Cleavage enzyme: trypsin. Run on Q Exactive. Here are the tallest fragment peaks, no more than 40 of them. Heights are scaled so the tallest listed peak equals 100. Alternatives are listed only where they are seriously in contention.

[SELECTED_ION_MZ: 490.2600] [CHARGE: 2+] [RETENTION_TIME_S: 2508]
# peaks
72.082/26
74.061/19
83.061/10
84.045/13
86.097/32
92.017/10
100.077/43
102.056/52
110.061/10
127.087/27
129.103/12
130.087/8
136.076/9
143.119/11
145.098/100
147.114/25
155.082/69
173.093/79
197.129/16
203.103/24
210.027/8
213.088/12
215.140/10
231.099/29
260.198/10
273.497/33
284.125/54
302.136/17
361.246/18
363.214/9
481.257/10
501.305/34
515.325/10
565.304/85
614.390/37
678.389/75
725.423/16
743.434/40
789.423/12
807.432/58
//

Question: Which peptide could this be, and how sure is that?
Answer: ATELGM[+15.9949]TLK
Posterior probability: 0.99

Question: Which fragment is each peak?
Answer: 74.06: imm. T, 84.05: imm. E-H2O, 86.10: imm. L/I, 102.06: imm. E, 129.10: y(1)-H2O, 130.09: y(1)-NH3, 145.10: a(2), 147.11: y(1), 155.08: b(2)-H2O, 173.09: b(2), 197.13: internal TL-H2O, 203.10: internal TE-CO, 213.09: internal TE-H2O, 215.14: internal TL, 231.10: internal TE, 260.20: y(2), 284.13: b(3)-H2O, 302.14: b(3), 361.25: y(3), 481.26: prec-H2O^2+, 501.31: y(5)-CH4SO, 565.30: y(5), 614.39: y(6)-CH4SO, 678.39: y(6), 743.43: y(7)-CH4SO, 789.42: y(7)-H2O, 807.43: y(7)

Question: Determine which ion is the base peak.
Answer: m/z 145.098 = a(2); the first 2 residues (AT), charge 1+, minus CO.

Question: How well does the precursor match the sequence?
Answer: Taking 490.2601 as the calculated m/z, the error equals -0.1 ppm.

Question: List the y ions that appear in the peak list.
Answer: y1, y2, y3, y5, y6 and y7.

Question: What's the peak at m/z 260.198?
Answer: The peak at m/z 260.198 is the ion y(2), which here means the last 2 residues (LK), charge 1+.